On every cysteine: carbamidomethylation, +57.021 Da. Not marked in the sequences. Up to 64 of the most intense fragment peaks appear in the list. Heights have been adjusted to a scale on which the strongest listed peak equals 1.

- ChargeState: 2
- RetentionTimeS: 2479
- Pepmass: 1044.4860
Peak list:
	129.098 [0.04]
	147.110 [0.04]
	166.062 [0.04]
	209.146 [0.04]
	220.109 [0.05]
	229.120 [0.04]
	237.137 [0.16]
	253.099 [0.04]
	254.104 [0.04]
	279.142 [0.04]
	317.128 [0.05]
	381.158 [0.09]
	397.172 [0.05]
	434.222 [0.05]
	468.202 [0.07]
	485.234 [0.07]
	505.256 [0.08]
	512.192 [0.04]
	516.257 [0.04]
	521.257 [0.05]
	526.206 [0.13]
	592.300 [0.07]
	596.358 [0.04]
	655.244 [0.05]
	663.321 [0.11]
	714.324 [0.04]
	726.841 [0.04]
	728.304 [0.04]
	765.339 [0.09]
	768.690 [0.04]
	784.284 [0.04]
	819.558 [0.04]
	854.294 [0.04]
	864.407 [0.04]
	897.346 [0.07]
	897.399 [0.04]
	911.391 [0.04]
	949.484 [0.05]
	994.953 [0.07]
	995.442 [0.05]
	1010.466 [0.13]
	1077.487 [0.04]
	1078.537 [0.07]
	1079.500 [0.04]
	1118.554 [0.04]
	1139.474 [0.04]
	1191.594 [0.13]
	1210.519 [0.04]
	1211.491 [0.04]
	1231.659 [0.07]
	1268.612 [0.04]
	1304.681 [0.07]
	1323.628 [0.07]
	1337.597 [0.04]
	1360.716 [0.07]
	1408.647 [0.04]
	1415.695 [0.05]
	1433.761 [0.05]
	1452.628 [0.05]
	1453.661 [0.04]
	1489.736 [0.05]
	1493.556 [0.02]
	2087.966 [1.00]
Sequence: VHCEEELIEAIEMATGEK
Certainty: 99%
Modified residues: only the fixed ones
Formula: C87H142N22O33S2
Monoisotopic mass: 2086.9551 Da
Matched intensity: 53%
Bonds covered: 15 of 17
Neutral mass: 2086.957 Da
Residues whose order the peaks leave open: T15-E17
Fragment ions: y(1) (147.110); b(2) (237.137); b(3) (397.172); y(4) (434.222); y(5) (505.256); b(4) (526.206); b(5) (655.244); b(12)^2 (726.841); y(7) (765.339); b(6) (784.284); y(9) (949.484); y(17)^2 (994.953); b(8) (1010.466); y(11) (1191.594); b(10) (1210.519); y(12) (1304.681); b(11) (1323.628); y(13)-H2O (1415.695); parent (2087.966)

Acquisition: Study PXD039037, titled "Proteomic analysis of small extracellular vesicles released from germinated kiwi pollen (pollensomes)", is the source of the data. Sample species: Actinidia chinensis. Sample conditions: material: extracellular vesicles from pollen; treatment: germinated pollen; medium: germination medium (10% sucrose, boric acid, calcium nitrate). The proteins had been digested by trypsin. MS instrument: TripleTOF 6600.